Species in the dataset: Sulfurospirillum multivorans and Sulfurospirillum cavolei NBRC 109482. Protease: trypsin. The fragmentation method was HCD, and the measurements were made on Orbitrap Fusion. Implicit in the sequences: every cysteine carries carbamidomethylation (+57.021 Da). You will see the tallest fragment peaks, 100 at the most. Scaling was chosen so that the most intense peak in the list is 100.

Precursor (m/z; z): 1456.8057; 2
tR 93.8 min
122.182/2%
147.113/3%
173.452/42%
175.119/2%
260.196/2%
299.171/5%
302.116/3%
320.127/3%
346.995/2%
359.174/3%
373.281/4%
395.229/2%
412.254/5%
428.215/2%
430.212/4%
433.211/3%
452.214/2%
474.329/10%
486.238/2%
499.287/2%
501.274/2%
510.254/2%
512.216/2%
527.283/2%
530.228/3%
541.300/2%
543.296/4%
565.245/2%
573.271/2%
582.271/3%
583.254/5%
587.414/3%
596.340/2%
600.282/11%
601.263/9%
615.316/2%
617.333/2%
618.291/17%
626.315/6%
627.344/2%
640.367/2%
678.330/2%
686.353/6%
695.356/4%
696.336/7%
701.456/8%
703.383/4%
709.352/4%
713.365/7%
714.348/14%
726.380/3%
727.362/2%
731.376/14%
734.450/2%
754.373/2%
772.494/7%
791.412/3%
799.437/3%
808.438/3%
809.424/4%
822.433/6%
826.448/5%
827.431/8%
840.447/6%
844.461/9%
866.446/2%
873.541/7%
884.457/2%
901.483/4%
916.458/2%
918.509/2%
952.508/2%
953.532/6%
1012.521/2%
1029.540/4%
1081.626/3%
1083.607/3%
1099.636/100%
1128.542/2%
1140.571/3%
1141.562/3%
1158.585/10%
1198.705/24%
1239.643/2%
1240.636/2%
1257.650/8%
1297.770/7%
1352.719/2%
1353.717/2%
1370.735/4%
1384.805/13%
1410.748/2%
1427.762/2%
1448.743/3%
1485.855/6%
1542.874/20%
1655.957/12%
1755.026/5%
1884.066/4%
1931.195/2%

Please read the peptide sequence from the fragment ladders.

At charge 2+, a precursor m/z of 1456.8057 gives a neutral mass of 2911.597 Da.

y ladder from the C-terminus, baseline water + proton = 19.018:
y1 147.113: +128.095 = K
y2 260.196: +113.083 = L/I
y3 373.281: +113.085 = L/I
y4 474.329: +101.048 = T
y5 587.414: +113.085 = L/I
y6 701.456: +114.042 = N
y7 772.494: +71.038 = A
y8 873.541: +101.047 = T
y10 1099.636: +226.095 = a gap that fits E + P (order open)
y11 1198.705: +99.069 = V
y12 1297.770: +99.065 = V
y13 1384.805: +87.035 = S
y14 1485.855: +101.050 = T
y15 1542.874: +57.019 = G
y16 1655.957: +113.083 = L/I
y17 1755.026: +99.069 = V
y18 1884.066: +129.040 = E
Difference between MH+ and the last y ion: 1028.54 = residues not identified by this step

Reading from the N-terminal end, the b series starts at a proton (1.007):
b? 320.127: +319.120 = residues not identified by this step
b? 433.211: +113.084 = L/I
b? 618.291: +185.080 = a gap that fits A + N, or G + Q (order open)
b? 731.376: +113.085 = L/I
b? 844.461: +113.085 = L/I
b? 901.483: +57.022 = G
b? 1029.540: +128.057 = Q
b? 1158.585: +129.045 = E
b? 1257.650: +99.065 = V
b? 1370.735: +113.085 = L/I
b? 1427.762: +57.027 = G

So far the sequence reads [gap 319.120]L[gap 185.080]LLGQEVLGTSVV[gap 226.095]TANLTLLK, with masses in place of the unread parts. Any L could be I.

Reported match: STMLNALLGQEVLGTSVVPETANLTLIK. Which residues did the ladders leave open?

STM accounts for the 319.120 gap (calc. 319.120).
NA accounts for the 185.080 gap (calc. 185.080).
PE accounts for the 226.095 gap (calc. 226.095).
Peptide mass: 2911.594 Da (calculated).

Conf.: very strong, 99%
Peak identities:
  147.113 y1
  260.196 y2
  299.171 internal LNA
  302.116 b3-H2O
  320.127 b3
  359.174 internal MLN
  373.281 y3
  412.254 internal LNAL
  428.215 internal LGQE
  430.212 internal MLNA
  433.211 b4
  474.329 y4
  530.228 b5-NH3
  587.414 y5
  600.282 b6-H2O
  601.263 b6-NH3
  618.291 b6
  626.315 internal PETANL
  701.456 y6
  703.383 a7
  713.365 b7-H2O
  714.348 b7-NH3
  731.376 b7
  772.494 y7
  826.448 b8-H2O
  827.431 b8-NH3
  844.461 b8
  873.541 y8
  884.457 b9-NH3
  901.483 b9
  1012.521 b10-NH3
  1029.540 b10
  1081.626 y10-H2O
  1099.636 y10
  1140.571 b11-H2O
  1141.562 b11-NH3
  1158.585 b11
  1198.705 y11
  1239.643 b12-H2O
  1240.636 b12-H2O iso1
  1257.650 b12
  1297.770 y12
  1352.719 b13-H2O
  1353.717 b13-NH3
  1370.735 b13
  1384.805 y13
  1427.762 b14
  1485.855 y14
  1542.874 y15
  1655.957 y16
  1755.026 y17
  1884.066 y18